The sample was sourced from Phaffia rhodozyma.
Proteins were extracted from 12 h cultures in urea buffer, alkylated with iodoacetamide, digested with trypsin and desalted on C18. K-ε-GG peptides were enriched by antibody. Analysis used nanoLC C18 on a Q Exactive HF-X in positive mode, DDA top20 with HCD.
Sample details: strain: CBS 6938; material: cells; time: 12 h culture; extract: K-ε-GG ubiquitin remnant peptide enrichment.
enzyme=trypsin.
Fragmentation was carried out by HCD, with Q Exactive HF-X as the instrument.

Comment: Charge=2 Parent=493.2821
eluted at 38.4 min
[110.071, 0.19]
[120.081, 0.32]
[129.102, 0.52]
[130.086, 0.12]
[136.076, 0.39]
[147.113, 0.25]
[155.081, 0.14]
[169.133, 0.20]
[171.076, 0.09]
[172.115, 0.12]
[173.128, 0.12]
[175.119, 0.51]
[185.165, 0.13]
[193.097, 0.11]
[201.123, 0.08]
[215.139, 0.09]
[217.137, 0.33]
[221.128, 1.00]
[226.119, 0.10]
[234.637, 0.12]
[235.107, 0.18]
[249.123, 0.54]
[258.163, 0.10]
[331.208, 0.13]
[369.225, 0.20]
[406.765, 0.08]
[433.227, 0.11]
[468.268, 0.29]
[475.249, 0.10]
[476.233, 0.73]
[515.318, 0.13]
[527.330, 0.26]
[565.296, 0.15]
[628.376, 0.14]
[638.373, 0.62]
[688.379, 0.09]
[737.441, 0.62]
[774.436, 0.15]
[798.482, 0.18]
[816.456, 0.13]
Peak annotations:
imm. H: 110.071
imm. F: 120.081
y1: 175.119
a2: 221.128
y4^2: 234.637
b2: 249.123
y3: 331.208
y7^2: 369.225
y4: 468.268
y6: 638.373
y7: 737.441
Match: TFVGIHGVR (confidence 99%)
Elemental formula: C45H72N14O11 | Explained intensity: 46% | Cleavages seen: 5 of 8 | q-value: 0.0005 | Protein match: Arf3-interacting protein 1, N-terminal domain (A0A0F7SP26)